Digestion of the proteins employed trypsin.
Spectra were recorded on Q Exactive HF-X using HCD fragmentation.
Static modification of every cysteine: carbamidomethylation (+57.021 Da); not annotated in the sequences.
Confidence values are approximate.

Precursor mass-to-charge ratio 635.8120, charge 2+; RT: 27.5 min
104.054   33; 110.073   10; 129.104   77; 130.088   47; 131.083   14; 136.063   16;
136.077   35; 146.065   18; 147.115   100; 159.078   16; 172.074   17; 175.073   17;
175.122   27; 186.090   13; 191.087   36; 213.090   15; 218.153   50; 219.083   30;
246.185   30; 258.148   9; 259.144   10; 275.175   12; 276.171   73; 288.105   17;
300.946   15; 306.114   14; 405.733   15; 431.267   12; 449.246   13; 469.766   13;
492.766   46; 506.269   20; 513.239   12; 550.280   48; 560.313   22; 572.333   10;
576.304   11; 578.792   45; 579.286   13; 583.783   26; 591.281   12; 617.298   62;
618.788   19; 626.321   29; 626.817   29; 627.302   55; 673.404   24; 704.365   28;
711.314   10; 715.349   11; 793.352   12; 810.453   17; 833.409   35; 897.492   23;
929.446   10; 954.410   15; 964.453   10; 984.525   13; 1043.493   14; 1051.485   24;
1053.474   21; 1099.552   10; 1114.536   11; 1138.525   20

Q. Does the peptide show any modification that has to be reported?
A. The answer is yes: deamidation on N3.

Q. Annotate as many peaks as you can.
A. y1+ +K at 147.115 | y2+ +A at 218.153 | y4+ +NV at 431.267 | y5+ +E at 560.313 | y7+ +HI at 810.453 | y7++ at 405.733 | y8+ +S at 897.492 | y8++ at 449.246 | y9+ +S at 984.525 | y9++ at 492.766 | y10+ +N[+0.9840] at 1099.552 | y10++ at 550.280 | y11++ +G at 578.792 | b2+ +NG at 172.074 | b7+ at 711.314 | b9+ +EN at 954.410 | b10+ +V at 1053.474 | y1-H2O+ at 129.104 | y1-NH3+ at 130.088 | parent-NH3++ at 627.302 | H immonium at 110.073

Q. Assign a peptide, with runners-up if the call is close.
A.
1) NGN[+0.9840]SSHIENVAK (0.99)

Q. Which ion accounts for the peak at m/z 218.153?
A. Ion: y2+. m/z: 218.153. Corresponds to the last 2 residues (AK), charge 1+.